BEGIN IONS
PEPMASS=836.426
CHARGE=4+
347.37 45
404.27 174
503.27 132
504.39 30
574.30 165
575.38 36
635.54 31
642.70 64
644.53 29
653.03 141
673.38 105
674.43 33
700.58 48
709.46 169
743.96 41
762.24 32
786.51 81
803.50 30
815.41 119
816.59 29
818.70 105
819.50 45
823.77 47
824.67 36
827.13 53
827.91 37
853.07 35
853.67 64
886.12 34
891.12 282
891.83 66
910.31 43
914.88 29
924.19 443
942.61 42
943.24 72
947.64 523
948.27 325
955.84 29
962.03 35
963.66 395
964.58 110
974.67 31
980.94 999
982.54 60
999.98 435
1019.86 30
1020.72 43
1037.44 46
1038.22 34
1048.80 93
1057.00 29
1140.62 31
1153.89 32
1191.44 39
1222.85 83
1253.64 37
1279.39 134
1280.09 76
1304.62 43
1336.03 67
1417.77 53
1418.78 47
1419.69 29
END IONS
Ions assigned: 404.27 y4 | 503.27 y5 +V | 574.30 y6 +A | 673.38 y7 +V | 786.51 y8 +I | 963.66 y20²⁺ | 999.98 y30³⁺ | 1191.44 b11 | 1304.62 b12 +I | 653.03 b12²⁺ | 1417.77 b13 +I | 709.46 b13²⁺ | 1222.85 b24²⁺ | 815.41 b24³⁺ | 1279.39 b25²⁺ +I | 891.12 b26³⁺ +I | 924.19 b27³⁺ +V | 947.64 b28³⁺ +A | 980.94 b29³⁺ +V | 504.39 y5+i | 575.38 y6+i | 674.43 y7+i | 1418.78 b13+i
Candidate sequences:
#1 SEEEKTTESGLIIPGSASEKPSEGIIVAVGN(+0.98)GR [probable, 95%]
PTMs: deamidation on N31
Calculated monoisotopic mass: 3341.6838 Da
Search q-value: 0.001
Observed mass: 3341.675 Da

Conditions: Species listed for the study: Bathymodiolus thermophilus and Bathymodiolus azoricus. Sample conditions: material: gill tissue. The digestion used trypsin. Fragment tolerance: 0.5 m/z.